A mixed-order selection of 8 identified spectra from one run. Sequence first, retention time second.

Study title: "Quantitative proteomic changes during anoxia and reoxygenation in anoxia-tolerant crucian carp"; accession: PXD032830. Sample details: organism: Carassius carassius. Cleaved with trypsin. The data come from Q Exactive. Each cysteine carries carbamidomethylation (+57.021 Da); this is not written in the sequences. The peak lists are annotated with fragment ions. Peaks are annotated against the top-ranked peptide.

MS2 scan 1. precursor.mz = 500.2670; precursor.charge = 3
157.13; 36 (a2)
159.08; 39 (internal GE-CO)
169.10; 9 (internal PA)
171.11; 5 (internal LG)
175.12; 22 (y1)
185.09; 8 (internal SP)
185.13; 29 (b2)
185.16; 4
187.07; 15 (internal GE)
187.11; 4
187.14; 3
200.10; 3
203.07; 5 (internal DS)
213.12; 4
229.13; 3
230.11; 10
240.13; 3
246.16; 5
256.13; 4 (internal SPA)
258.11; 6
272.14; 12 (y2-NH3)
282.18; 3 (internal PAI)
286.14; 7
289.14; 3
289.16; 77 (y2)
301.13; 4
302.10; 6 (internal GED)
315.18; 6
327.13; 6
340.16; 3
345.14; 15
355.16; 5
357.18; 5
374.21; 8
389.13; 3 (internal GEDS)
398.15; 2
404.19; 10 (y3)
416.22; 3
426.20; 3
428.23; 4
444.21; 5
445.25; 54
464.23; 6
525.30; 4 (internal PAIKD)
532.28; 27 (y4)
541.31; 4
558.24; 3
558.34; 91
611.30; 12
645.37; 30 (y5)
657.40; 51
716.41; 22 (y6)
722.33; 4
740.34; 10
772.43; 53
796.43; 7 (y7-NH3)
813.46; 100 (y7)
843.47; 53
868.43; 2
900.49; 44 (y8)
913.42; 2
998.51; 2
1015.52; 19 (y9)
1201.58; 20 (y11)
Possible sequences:
1. IALGEDSPAIKDNR (prob. 99%)
tR = 30.5 min

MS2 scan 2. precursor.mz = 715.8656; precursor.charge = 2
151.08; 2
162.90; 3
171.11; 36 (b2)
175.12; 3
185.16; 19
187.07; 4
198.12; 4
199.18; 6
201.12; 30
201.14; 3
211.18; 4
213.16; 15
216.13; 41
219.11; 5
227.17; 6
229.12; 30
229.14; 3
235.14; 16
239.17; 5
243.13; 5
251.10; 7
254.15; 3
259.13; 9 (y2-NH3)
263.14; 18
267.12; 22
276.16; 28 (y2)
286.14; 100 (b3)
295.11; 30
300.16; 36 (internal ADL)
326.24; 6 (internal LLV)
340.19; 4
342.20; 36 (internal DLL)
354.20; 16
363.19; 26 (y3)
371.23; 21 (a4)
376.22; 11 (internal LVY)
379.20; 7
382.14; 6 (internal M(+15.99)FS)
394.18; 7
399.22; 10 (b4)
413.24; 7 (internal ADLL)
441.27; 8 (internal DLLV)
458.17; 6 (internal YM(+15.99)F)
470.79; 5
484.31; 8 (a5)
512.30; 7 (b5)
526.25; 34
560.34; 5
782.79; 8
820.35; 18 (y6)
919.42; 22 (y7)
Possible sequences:
1. VADLLVYM(+15.99)FSKE (prob. 99%)
tR = 112.9 min

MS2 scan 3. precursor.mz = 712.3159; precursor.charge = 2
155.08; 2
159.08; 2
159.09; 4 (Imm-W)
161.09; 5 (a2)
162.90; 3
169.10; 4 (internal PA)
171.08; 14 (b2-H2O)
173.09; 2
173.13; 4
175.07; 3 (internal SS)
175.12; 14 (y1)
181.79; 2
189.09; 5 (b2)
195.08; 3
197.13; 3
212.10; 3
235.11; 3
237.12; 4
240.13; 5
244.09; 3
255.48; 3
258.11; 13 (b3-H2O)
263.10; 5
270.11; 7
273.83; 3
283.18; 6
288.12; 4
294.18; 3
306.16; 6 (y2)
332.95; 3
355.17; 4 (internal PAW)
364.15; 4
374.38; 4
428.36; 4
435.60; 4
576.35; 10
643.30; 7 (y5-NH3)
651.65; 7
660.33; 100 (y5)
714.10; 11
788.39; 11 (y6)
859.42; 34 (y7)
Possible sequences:
1. STSSSDAQPAWMR (prob. 99%)
tR = 39.5 min

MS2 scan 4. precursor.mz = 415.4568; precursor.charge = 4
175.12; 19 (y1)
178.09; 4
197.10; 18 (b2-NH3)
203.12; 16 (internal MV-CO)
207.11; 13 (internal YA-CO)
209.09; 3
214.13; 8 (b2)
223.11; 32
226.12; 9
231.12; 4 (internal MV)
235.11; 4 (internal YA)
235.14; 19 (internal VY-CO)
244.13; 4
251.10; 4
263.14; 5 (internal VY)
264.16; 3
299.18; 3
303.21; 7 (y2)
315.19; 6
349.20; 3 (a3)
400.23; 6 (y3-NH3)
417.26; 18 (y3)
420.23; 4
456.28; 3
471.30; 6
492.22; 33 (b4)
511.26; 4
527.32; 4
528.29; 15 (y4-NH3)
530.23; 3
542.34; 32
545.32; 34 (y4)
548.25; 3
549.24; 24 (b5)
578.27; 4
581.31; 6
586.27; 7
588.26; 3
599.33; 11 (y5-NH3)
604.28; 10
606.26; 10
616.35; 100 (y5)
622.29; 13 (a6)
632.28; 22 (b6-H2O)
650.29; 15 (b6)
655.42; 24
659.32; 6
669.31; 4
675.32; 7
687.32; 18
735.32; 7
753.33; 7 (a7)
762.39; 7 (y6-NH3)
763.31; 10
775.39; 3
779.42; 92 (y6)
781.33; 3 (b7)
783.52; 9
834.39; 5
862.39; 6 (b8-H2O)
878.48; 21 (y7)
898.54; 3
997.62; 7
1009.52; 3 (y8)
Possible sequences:
1. GRYDGTMVYAQNKR (prob. 99%)
tR = 16.9 min

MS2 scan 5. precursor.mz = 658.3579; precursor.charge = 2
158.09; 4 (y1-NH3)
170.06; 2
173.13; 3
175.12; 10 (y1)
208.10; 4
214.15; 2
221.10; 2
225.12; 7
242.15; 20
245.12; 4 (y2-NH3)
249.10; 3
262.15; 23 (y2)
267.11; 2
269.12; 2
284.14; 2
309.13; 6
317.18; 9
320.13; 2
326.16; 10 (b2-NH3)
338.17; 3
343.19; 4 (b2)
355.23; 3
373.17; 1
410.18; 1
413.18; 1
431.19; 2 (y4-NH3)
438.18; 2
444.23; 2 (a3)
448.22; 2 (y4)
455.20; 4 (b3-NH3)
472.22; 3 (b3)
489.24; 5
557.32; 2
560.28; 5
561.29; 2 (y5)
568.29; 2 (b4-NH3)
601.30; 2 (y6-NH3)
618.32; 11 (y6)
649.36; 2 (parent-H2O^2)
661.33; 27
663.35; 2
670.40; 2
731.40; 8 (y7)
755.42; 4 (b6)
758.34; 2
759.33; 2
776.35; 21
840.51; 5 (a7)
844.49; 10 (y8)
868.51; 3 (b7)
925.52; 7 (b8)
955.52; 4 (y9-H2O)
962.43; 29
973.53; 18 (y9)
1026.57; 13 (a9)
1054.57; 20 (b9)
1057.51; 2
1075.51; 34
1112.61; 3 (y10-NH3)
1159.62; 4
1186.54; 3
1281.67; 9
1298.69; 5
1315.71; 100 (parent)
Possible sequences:
1. WRELLGLGESR (prob. 99%)
Probable co-eluting peptide: LQIWDTAGQER (2+), giving b2 242.15, b3 355.23, y4 489.24, y5 560.28, y6 661.33, y7 776.35, y8 962.43, y9 1075.51
tR = 65.3 min

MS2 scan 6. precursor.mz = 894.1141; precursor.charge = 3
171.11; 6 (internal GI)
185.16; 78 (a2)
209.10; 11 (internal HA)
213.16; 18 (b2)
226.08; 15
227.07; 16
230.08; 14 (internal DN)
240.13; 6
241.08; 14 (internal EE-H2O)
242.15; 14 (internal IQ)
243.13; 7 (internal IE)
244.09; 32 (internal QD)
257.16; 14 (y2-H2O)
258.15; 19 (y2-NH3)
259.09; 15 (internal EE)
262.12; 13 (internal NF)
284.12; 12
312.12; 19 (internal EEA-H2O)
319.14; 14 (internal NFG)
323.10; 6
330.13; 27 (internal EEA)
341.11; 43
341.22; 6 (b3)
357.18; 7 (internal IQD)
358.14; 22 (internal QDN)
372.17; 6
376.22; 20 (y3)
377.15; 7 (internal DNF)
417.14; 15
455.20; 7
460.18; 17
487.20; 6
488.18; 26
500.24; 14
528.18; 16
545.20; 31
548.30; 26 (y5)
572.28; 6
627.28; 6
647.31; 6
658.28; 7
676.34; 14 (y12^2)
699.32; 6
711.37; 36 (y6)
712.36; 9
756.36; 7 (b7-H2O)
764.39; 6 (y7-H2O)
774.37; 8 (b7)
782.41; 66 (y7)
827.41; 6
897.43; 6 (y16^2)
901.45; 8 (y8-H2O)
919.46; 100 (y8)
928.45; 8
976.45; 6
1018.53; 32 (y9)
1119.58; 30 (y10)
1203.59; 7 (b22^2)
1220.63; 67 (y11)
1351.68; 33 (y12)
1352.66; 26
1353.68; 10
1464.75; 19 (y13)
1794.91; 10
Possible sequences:
1. VIQDNFGIEEALMTTVHAYTATQK (prob. 99%)
tR = 145.2 min

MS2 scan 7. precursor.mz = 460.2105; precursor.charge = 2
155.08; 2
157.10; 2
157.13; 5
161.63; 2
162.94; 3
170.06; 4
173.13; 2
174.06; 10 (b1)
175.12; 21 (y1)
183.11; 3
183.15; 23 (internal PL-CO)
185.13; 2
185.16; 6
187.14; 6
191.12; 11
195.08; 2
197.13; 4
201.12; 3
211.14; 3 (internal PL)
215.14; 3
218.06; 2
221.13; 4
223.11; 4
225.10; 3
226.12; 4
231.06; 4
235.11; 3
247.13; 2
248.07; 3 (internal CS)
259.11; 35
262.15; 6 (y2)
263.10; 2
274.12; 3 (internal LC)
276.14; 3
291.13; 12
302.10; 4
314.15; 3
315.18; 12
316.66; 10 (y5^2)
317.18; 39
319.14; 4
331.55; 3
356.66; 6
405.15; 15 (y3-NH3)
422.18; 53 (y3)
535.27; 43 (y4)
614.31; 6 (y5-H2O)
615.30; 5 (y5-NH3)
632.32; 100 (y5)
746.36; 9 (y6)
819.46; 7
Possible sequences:
1. (+42.01)-MNPLCSR (prob. 99%)
tR = 62.8 min

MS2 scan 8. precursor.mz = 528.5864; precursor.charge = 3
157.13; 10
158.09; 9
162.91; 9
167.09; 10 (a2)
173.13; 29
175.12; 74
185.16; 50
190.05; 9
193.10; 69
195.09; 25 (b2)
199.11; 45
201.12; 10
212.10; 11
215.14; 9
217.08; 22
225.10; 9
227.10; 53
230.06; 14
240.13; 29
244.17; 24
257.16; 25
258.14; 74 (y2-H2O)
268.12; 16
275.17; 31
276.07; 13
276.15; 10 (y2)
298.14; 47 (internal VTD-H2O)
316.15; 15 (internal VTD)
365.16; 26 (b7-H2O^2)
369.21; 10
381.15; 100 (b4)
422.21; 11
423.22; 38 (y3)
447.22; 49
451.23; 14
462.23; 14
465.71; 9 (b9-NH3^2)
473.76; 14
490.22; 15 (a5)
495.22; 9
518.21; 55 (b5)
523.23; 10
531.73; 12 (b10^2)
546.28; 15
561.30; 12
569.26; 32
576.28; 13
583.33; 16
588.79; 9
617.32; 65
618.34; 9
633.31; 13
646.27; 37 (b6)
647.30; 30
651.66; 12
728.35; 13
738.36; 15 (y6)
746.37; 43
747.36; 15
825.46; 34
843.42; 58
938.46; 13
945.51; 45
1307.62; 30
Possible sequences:
1. HGADHQTVTDVFEK (prob. 99%)
tR = 22.5 min